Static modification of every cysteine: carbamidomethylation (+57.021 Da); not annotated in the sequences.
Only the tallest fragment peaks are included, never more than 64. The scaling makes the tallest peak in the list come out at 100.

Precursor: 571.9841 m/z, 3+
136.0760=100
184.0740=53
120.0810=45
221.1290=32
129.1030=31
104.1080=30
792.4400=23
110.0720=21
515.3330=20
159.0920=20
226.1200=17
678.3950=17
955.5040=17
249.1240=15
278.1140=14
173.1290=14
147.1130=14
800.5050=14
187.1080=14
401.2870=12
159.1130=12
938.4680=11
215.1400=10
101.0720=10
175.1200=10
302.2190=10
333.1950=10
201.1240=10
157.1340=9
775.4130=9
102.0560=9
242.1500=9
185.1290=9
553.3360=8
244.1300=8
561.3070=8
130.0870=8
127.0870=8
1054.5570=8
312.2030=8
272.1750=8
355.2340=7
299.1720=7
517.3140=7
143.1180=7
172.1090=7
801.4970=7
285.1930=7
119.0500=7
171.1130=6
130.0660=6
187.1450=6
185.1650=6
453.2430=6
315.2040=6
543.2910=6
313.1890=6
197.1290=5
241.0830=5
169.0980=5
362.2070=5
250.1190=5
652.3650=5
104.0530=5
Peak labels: y2 +LR[Methyl] = 302.2190, y3 +V = 401.2870, y4 +N = 515.3330, y5 +Y = 678.3950, y6 +N = 792.4400, y7 +Y = 955.5040, y8 +V = 1054.5570, b2 +TF = 249.1240, b3 +I = 362.2070, b5 +QA = 561.3070, y1-NH3 = 172.1090, y2-NH3 = 285.1930, y6-NH3 = 775.4130, y7-NH3 = 938.4680, b5-H2O = 543.2910, a2 = 221.1290, AV-CO internal = 143.1180, AV internal = 171.1130, IQ internal = 242.1500, YN-CO internal = 250.1190, YN internal = 278.1140, QAV internal = 299.1720, IQA internal = 313.1890, Q immonium = 101.0720, F immonium = 120.0810, Y immonium = 136.0760
First choice: TFIQAVVYNYNVLR[Methyl]
Confidence in the match: 0.85
Modifications: methylation on R14
Formula: C81H124N20O21
Mass error: +3.2 ppm
Intensity explained: 49%
Cleavages seen: 10 of 13
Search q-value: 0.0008
Protein match: Obg-like ATPase 1 (NCU02044, Q7SF34)
Organism: Neurospora crassa
Precursor neutral mass: 1712.930 Da

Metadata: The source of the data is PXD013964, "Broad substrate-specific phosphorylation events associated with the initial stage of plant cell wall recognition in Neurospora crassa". Taxon: Neurospora crassa. Sample details: strain: FGSC 2489; genotype: wild type; medium: Vogel's salts, pre-grown on 2% sucrose; treatment: cellobiose; dose: 0.5%; time: 2 minute. Proteins were proteolysed with trypsin. Analysis was carried out on Q Exactive.